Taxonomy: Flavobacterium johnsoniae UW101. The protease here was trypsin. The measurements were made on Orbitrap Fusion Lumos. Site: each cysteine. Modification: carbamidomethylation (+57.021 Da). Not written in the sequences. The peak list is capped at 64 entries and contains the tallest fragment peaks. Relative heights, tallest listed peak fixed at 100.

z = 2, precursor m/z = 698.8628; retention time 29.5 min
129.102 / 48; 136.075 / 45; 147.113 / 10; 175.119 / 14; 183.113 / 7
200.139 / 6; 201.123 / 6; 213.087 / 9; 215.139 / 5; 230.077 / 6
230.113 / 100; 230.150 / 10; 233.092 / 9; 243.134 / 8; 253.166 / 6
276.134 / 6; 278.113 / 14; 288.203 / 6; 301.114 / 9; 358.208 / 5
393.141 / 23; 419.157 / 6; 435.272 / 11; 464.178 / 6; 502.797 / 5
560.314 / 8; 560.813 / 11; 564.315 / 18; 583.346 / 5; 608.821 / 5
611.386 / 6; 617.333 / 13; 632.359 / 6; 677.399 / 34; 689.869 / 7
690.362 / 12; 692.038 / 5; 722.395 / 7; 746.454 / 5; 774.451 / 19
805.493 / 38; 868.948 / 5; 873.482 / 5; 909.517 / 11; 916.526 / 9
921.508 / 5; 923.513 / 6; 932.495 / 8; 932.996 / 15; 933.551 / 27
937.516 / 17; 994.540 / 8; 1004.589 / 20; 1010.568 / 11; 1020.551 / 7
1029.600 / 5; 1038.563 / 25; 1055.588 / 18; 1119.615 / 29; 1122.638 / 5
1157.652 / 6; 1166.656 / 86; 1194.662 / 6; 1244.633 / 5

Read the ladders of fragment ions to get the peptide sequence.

The precursor has m/z 698.8628 and charge 2+, which gives a neutral mass of 1395.711 Da.

y ions, from the C-terminus, starting at water plus a proton (19.018):
y1 175.119: +156.101 = R
y2 288.203: +113.084 = L/I
y3 435.272: +147.069 = F
y4 564.315: +129.043 = E
y5 677.399: +113.084 = L/I
y6 805.493: +128.094 = K
y7 933.551: +128.058 = Q
y8 1004.589: +71.038 = A
y9 1119.615: +115.026 = D
Whole peptide (MH+) minus the last y ion: 277.10 = a gap, perhaps N + Y

Take a proton (1.007) as the start and read the b series from the N-terminus:
b2 278.113: +277.106 = a gap, perhaps N + Y
b3 393.141: +115.028 = D
b4 464.178: +71.037 = A

So far the sequence reads <277.106>DAQKLEFLR, with masses in place of the unread parts. Leu and Ile weigh the same, so both are written L.

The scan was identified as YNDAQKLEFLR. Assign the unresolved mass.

277.106 = YN (calculated 277.106)
Total: 1395.715 Da calculated, 1395.711 Da from the precursor.

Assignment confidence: almost certain
Fragment annotation: 136.075 = immonium Y; 805.493 = y6; 677.399 = y5; 1119.615 = y9; 933.551 = y7; 393.141 = b3; 1004.589 = y8; 564.315 = y4; 175.119 = y1; 278.113 = b2; 617.333 = y10^2; 435.272 = y3; 560.813 = y9^2 M+1; 916.526 = y7-NH3; 301.114 = NDA internal; 560.314 = y9^2; 464.178 = b4; 288.203 = y2; 502.797 = y8^2; 608.821 = y10-NH3^2
Probable second peptide in the scan: LRLEVYYTKPN (2+), giving 230.113 = y2; 358.208 = y3; 611.386 = b5; 774.451 = b6; 937.516 = b7; 1038.563 = b8; 1166.656 = b9